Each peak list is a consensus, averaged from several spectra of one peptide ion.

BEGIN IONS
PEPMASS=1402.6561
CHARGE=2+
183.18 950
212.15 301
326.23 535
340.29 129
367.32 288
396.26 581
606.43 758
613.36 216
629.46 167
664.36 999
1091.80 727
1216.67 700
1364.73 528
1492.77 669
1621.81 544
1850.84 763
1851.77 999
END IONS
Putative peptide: GVAAPLNPAYTQEEFEFYLSDSEAR
How sure: 0.90
Molecular formula: C126H182N30O43 | Explained intensity: 68% | Residues the ladder does not order: G1-P5, L6-N7, P8-Y10, T11-Q12, E14-F15, E16-L19, S20-R25
Fragment ions: 396.26: b5; 606.43: b7-17; 664.36: y6; 1091.80: y18(2+); 1216.67: y10; 1492.77: y12; 1621.81: y13; 1850.84: y15; 1851.77: y15+i

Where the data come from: Sampled organism(s): Zea mays. Fragmentation by HCD. Low-resolution MS/MS; allow 0.5 m/z on fragment masses.